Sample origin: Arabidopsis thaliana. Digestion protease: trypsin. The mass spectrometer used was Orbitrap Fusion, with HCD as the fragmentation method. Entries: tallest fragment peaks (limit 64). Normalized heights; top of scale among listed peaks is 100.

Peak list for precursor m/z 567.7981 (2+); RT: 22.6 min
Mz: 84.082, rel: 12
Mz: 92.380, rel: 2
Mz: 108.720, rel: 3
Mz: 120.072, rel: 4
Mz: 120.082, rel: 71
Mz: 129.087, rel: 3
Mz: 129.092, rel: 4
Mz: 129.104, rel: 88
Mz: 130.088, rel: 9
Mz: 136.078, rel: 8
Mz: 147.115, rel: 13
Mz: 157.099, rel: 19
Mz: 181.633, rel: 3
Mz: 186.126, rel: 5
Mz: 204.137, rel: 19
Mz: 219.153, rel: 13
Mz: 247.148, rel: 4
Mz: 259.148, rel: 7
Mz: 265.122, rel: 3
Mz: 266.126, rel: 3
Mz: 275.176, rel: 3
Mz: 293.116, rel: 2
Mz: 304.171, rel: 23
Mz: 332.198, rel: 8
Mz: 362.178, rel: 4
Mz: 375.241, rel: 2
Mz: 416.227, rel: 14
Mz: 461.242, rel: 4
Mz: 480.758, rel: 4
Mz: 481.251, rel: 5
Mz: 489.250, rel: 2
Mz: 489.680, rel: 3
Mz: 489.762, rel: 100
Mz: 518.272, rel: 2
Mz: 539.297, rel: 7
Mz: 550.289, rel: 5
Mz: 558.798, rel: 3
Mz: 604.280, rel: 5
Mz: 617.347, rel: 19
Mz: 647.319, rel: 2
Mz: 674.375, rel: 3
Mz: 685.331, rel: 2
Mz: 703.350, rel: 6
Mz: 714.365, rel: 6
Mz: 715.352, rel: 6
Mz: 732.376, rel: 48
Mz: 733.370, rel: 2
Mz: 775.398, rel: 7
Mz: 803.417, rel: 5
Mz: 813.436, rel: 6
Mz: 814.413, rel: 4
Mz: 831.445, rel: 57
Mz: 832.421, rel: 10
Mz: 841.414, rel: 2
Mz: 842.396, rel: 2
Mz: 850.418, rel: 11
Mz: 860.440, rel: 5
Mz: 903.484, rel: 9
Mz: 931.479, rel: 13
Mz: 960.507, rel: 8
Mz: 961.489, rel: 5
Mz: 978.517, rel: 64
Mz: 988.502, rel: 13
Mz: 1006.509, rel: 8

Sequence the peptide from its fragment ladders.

The precursor, m/z 567.7981 with charge state 2+, has neutral mass 1133.582 Da.

y ions, from the C-terminus, starting at water plus a proton (19.018):
y1 147.115: +128.097 = K
y2 204.137: +57.022 = G
y3 275.176: +71.039 = A
y4 332.198: +57.022 = G
y5 461.242: +129.044 = E
y6 617.347: +156.105 = R
y7 732.376: +115.029 = D
y8 831.445: +99.069 = V
y9 978.517: +147.072 = F
Last y ion to MH+: 156.07 = possibly G + V

b ladder (N-terminus first), start = proton (1.007):
b(n) 157.099: +156.092 = possibly R, or G + V
b(n) 304.171: +147.072 = F
b(n) 518.272: +214.101 = possibly D + V
b(n) 674.375: +156.103 = R
b(n) 803.417: +129.042 = E
b(n) 860.440: +57.023 = G
b(n) 931.479: +71.039 = A
b(n) 988.502: +57.023 = G
End of the b ladder to MH+ - H2O: 128.08 = K

Putting the steps together: [156.092]FVDREGAGK. This is not a full sequence.

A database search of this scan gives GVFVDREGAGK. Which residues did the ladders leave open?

156.092 Da is GV, whose residues add up to 156.090.
The peptide's calculated mass is 1133.583 Da.

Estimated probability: 99%
Assignments: 84.082 [imm K-NH3]; 120.082 [imm F]; 129.104 [a2]; 130.088 [y1-NH3]; 147.115 [y1]; 157.099 [b2]; 186.126 [y2-H2O]; 204.137 [y2]; 219.153 [internal VF-CO]; 247.148 [internal VF]; 275.176 [y3]; 304.171 [b3]; 332.198 [y4]; 362.178 [internal FVD]; 416.227 [y8++]; 461.242 [y5]; 480.758 [y9-H2O++]; 481.251 [y9-NH3++]; 489.762 [y9++]; 518.272 [b5]; 539.297 [y10++]; 558.798 [parent-H2O++]; 617.347 [y6]; 674.375 [b6]; 714.365 [y7-H2O]; 715.352 [y7-NH3]; 732.376 [y7]; 803.417 [b7]; 813.436 [y8-H2O]; 814.413 [y8-NH3]; 831.445 [y8]; 860.440 [b8]; 903.484 [a9]; 931.479 [b9]; 960.507 [y9-H2O]; 961.489 [y9-NH3]; 978.517 [y9]; 988.502 [b10]